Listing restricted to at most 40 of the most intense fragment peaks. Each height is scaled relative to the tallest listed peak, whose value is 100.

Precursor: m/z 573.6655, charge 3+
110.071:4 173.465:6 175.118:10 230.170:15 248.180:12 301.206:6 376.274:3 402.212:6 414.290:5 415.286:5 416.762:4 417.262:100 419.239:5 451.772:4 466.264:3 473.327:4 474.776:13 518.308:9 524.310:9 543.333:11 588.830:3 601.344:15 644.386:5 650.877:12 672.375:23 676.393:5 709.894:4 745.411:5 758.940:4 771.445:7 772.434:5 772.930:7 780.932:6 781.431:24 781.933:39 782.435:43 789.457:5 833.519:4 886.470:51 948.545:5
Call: [TMT6plex]-ALEEVDGK[TMT6plex]PFR
Reliability: very strong, 99%
Close rivals: n/a
Chemical formula: C72[13C]8H129N17[15N]2O22
Calculated mass: 1717.9769 Da
Error: -1.3 ppm
Bonds covered: 8 of 10
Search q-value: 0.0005
From protein: coproporphyrinogen oxidase (CTHT_0005000, G0RY10)
Organism: Chaetomium thermophilum
Measured neutral mass: 1717.975 Da
Peak annotations:
ion	m/z
y1	175.118
tag ion	230.170
b1	301.206
y3-NH3	402.212
b2	414.290
GK[TMT6plex] internal	415.286
y5^2	417.262
y3	419.239
y6-NH3^2	466.264
y6^2	474.776
y7^2	524.310
b3	543.333
y8^2	588.830
b8^2	650.877
b4	672.375
y10^2	709.894
b5	771.445
y5	833.519
b6	886.470
y6	948.545

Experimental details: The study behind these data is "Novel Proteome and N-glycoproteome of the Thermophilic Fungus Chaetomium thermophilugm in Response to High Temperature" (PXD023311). The sample analysed here came from Thermochaetoides thermophila. Conditions of this sample: strain: CGMCC 3.17990; material: mycelium; medium: CCM medium; time: 3 days growth; temperature: 30, 50 and 55 °C mixed in one TMT set; fraction: 16. Digestion protease: trypsin. Instrument: Q Exactive Plus; fragmentation: HCD.